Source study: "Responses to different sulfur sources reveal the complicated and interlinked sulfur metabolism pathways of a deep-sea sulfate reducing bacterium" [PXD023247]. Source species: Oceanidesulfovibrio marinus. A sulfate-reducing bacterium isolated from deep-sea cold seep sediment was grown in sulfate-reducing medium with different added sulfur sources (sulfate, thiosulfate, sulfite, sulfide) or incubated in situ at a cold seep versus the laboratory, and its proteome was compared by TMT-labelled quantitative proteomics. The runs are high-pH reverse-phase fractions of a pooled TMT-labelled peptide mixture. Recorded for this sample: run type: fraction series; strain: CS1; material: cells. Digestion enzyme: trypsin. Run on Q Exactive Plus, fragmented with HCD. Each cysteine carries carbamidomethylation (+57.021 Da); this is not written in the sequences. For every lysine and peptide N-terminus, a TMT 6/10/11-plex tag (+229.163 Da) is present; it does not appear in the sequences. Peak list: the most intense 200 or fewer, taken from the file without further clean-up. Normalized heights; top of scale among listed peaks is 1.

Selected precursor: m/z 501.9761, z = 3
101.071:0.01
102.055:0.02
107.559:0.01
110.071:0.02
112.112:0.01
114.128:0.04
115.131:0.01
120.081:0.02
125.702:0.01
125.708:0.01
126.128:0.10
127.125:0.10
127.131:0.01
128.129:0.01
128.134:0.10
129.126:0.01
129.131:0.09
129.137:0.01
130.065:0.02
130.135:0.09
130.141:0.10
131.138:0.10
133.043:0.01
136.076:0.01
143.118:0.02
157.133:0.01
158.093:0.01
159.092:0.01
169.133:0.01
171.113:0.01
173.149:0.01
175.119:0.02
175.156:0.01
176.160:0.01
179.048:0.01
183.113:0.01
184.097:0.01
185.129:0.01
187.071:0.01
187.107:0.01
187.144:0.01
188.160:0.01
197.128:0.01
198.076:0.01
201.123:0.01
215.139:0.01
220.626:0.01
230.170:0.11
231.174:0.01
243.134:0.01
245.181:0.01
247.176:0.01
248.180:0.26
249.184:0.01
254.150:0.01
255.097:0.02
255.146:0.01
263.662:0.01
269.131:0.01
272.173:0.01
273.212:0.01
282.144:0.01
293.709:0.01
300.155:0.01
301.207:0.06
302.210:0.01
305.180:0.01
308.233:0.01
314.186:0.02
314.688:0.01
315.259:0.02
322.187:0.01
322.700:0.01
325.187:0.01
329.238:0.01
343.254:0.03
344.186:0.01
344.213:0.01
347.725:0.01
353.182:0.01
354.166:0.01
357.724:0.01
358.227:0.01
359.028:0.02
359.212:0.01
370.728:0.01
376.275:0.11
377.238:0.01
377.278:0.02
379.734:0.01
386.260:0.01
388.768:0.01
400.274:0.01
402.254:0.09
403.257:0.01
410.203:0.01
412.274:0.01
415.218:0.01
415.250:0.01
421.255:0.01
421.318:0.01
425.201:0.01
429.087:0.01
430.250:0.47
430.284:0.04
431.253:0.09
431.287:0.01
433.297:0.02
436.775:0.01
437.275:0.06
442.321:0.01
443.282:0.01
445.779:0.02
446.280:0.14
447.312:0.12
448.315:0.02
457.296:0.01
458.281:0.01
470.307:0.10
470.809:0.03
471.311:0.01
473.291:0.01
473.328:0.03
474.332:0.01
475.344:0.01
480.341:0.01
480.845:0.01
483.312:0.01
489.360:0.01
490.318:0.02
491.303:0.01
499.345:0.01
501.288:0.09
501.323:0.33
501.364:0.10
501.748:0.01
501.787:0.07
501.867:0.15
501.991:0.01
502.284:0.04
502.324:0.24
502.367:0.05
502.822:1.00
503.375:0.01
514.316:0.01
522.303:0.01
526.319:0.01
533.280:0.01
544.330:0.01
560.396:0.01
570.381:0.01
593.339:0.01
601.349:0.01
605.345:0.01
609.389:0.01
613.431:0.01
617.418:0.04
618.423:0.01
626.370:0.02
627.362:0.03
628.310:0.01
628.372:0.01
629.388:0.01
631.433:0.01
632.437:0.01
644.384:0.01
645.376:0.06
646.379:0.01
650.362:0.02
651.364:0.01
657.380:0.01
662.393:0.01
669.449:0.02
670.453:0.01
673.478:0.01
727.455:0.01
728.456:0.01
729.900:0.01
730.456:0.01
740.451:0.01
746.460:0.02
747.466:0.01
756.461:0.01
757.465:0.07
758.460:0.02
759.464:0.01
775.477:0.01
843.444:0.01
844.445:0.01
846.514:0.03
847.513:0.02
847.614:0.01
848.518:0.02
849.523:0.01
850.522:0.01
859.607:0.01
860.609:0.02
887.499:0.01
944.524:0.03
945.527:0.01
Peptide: NVTTIEGLAK
Confidence: 99%
Chemical formula: C61[13C]8H120N14[15N]2O20 | Precursor mass error: -0.6 ppm | Explained intensity: 23% | Bond coverage: 9 of 9 | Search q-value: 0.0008
Ion assignments: 447.312 y(2)+, 230.170 cleaved tag, 376.275 y(1)+, 127.125 tag reporter, 128.134 tag reporter, 130.141 tag reporter, 126.128 tag reporter, 131.138 tag reporter, 129.131 tag reporter, 130.135 tag reporter, 645.376 b(4)+, 617.418 y(4)+, 627.362 b(4)-H2O+, 944.524 b(7)+, 102.055 imm(E), 377.278 y(1)+ 13C, 448.315 y(2)+ 13C, 746.460 y(5)+, 646.379 b(4)+ 13C, 443.282 b(2)+, 544.330 b(3)+, 560.396 y(3)+, 728.456 y(5)-H2O+, 945.527 b(7)+ 13C, 618.423 y(4)+ 13C, 887.499 b(6)+, 129.137 tag reporter, 344.213 b(1)+, 231.174 cleaved tag 13C, 740.451 b(5)-H2O+, 128.129 tag reporter, 526.319 b(3)-H2O+, 747.466 y(5)+ 13C, 127.131 tag reporter, 129.126 tag reporter